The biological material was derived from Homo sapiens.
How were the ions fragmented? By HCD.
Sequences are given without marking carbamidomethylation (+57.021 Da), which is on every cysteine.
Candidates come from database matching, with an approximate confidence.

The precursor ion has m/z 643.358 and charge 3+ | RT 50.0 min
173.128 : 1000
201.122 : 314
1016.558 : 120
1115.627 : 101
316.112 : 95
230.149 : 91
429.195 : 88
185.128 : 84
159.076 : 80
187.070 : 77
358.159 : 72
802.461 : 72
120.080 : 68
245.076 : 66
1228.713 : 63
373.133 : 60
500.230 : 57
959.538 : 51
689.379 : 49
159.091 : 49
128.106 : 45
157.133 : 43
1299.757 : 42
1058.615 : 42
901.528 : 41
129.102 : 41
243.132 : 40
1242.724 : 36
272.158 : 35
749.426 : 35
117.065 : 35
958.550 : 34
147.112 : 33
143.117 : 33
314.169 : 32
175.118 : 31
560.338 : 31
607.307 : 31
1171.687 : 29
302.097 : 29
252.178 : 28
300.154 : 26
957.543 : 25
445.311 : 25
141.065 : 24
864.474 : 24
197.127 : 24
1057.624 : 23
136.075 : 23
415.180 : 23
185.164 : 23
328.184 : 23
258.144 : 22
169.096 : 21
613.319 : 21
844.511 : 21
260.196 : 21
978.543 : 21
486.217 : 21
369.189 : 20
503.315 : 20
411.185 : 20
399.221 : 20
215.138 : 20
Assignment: SLADELALVDVLEDKLKG, very strong
Elemental formula: C85H146N20O30 | Monoisotopic mass: 1927.0514 Da | Measured neutral mass: 1927.052 Da | Residues the ladder does not order: S1-L2, D4-L6, K15-G18
Ions assigned:
157.133,int LA-CO
159.076,int AD-CO
173.128,a_2
185.128,int LA
187.070,int AD
201.122,b_2
215.138,int EL-CO
243.132,int EL
245.076,int DE
272.158,b_3
300.154,int LAD
314.169,int ELA
316.112,int ADE
328.184,int LVD
358.159,int DEL
399.221,int ALVD
429.195,int LADE
445.311,y_4
560.338,y_5
689.379,y_6
802.461,y_7
864.474,y_16++
901.528,y_8
1016.558,y_9
1115.627,y_10
1228.713,y_11
1299.757,y_12